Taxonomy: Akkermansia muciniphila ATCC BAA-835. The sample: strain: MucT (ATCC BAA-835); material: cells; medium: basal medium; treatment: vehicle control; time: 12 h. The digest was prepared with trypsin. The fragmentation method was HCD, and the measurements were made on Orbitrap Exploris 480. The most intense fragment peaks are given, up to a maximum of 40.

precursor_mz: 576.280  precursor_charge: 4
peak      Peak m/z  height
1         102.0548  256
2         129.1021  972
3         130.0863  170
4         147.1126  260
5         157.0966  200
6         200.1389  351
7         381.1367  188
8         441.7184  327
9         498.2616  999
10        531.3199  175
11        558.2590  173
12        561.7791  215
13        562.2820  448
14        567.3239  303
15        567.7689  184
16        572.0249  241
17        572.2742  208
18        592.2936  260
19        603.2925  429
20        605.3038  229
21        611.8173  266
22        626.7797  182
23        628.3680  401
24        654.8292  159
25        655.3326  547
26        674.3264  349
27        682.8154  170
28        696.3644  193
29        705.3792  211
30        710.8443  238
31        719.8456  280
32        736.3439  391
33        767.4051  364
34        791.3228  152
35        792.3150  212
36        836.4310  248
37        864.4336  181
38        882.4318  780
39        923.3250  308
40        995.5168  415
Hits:
1. SFRDVMKNSSETNTLDKSDK (very likely)
Mods: none | Intensity explained: 30% | Bond coverage: 6 of 19 | Protein's organism: Akkermansia muciniphila | Precursor neutral mass: 2301.091 Da | Stretches of unproven order: S1-V5, N8-T14, D16-D19
Fragment annotation: 102.0548 = imm. E; 129.1021 = y1-H2O; 130.0863 = y1-NH3; 147.1126 = y1; 567.7689 = b10-H2O 2+; 572.0249 = precursor-NH3 4+; 572.2742 = precursor-NH3 4+ iso1; 592.2936 = y5; 605.3038 = b5; 682.8154 = b12-H2O 2+; 705.3792 = y6; 736.3439 = b6; 864.4336 = b7
Probably co-isolated: GVIDAEKYTR/2 at m/z 576.31, with 157.0966 = b2; 567.3239 = y4; 696.3644 = y5; 767.4051 = y6; 882.4318 = y7; 995.5168 = y8